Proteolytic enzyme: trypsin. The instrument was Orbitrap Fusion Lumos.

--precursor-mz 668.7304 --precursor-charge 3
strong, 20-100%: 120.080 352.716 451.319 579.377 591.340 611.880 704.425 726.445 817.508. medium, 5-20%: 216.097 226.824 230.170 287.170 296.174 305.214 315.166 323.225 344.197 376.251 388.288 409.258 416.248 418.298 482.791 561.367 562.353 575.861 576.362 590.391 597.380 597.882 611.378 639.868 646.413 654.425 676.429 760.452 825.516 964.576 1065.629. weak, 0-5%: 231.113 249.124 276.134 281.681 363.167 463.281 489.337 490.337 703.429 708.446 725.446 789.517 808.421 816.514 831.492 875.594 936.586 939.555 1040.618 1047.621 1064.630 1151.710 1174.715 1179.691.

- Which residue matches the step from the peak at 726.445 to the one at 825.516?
  A residue mass of 99.068, that of valine (V), matches the observed gap of 99.071.

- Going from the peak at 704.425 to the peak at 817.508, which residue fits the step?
  The gap amounts to 113.083; the matching residue is leucine or isoleucine (L/I) at residue mass 113.084.

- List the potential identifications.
  (+304.21)-ASQLLFTNVFQK(+304.21) (confidence 99%)

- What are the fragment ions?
  b4	704.425
b5	817.508
y3	726.445
b3	591.340
y1	451.319
y2	579.377
F immonium	120.080
y2-NH3	562.353
b1	376.251
b6	964.576
tag ion	305.214
y4	825.516
y2-H2O	561.367
a4	676.429
b7	1065.629
internal SQ	216.097
internal TNV	315.166
y5	939.555
b2	463.281
internal FTN	363.167
a5	789.517
internal FT-H2O	231.113
a6	936.586
y2-NH3++	281.681
internal FT	249.124
b7-H2O	1047.621
internal FQ	276.134

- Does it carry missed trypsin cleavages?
  Count: 0.

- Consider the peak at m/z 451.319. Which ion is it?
  The signal at m/z 451.319 corresponds to y1, namely the last residue (K), charge 1+.